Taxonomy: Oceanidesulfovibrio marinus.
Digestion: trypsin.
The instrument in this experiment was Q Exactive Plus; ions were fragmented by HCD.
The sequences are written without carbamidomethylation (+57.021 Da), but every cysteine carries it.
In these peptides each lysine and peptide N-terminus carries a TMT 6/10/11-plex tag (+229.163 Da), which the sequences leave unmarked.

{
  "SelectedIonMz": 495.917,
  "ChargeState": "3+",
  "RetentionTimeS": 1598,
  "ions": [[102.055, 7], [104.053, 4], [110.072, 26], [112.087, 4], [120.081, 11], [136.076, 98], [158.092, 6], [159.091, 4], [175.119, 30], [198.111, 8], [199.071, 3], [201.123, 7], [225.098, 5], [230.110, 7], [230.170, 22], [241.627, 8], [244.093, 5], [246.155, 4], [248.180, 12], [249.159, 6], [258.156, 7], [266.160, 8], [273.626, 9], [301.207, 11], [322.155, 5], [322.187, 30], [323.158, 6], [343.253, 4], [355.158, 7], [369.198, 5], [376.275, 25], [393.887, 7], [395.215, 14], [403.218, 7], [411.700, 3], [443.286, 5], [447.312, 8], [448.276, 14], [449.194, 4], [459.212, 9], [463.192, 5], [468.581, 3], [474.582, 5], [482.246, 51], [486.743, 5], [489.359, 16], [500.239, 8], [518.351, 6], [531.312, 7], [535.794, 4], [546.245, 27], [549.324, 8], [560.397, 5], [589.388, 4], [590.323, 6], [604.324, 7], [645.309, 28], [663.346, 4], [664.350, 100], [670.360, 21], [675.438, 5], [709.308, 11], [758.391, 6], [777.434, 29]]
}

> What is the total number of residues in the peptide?
Its length is 10 residues.

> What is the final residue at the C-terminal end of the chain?
It is arginine (R).

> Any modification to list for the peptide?
Yes, the peptide carries oxidation on M9.

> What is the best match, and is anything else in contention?
AFTDLYSHM(+15.99)R
Certainty: 0.99

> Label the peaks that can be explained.
104.053 (imm. M) | 110.072 (imm. H) | 112.087 (imm. R-NH3) | 120.081 (imm. F) | 136.076 (imm. Y) | 158.092 (y1-NH3) | 175.119 (y1) | 198.111 (y3-CH4SO(2+)) | 225.098 (SH internal) | 230.110 (y3(2+)) | 230.170 (cleaved tag) | 241.627 (y4-CH4SO(2+)) | 258.156 (y2-CH4SO) | 273.626 (y4(2+)) | 301.207 (b1) | 322.155 (y2) | 323.158 (y5-CH4SO(2+)) | 355.158 (y5(2+)) | 395.215 (y3-CH4SO) | 411.700 (y6(2+)) | 448.276 (b2) | 459.212 (y3) | 474.582 (precursor-CH4SO(3+)) | 482.246 (y4-CH4SO) | 531.312 (b3-H2O) | 546.245 (y4) | 549.324 (b3) | 645.309 (y5-CH4SO) | 664.350 (b4) | 709.308 (y5) | 758.391 (y6-CH4SO) | 777.434 (b5)

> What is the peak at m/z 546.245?
Peak m/z 546.245 -> y4: the last 4 residues (SHMR), charge 1+.

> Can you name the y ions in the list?
y1, y2, y3, y4, y5 and y6.

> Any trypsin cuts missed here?
None.